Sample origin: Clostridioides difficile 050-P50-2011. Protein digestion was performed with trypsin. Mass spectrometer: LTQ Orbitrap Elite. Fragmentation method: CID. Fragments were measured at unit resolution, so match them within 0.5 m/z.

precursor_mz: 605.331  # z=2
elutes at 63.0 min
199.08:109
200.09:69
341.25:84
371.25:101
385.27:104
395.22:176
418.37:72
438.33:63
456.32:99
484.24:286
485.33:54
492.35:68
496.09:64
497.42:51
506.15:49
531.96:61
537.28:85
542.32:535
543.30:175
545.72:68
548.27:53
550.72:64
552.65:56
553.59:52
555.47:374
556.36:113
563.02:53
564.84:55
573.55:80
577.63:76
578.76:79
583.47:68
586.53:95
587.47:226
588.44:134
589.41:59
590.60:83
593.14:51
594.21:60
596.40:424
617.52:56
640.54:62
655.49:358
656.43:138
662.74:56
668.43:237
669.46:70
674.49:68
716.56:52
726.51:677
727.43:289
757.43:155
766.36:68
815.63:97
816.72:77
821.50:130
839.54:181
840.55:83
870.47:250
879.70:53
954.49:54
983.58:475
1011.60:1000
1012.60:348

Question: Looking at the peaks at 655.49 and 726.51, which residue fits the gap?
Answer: The spacing comes out at 71.02. That corresponds to alanine (A), residue mass 71.04.

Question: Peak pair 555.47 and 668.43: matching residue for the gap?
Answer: The interval measures 112.96 and matches leucine or isoleucine (L/I), residue mass 113.08.

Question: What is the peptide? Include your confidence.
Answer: VVGDLAIFM[Oxidation]TK [99%]

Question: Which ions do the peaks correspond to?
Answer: b(2) 199.08; b(4) 371.25; y(3) 395.22; a(5) 456.32; b(5) 484.24; b(5) M+1 485.33; b(6)-H2O 537.28; y(4) 542.32; y(4) M+1 543.30; b(6) 555.47; b(6) M+1 556.36; prec-H2O^2 596.40; a(7) 640.54; y(5) 655.49; y(5) M+1 656.43; b(7) 668.43; b(7) M+1 669.46; y(6) 726.51; y(6) M+1 727.43; b(8) 815.63; y(7)-H2O 821.50; y(7) 839.54; y(7) M+1 840.55; y(8) 954.49; y(9) 1011.60; y(9) M+1 1012.60

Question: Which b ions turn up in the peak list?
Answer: b2, b4, b5, b6, b7 and b8.

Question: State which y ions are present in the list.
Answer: y3, y4, y5, y6, y7, y8 and y9.

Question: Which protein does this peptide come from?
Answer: Pyruvate carboxylase (pycA, A0AAX3H520), residues 878 to 888 (shared; other genes: 1).

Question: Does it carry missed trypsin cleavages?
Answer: Count: 0.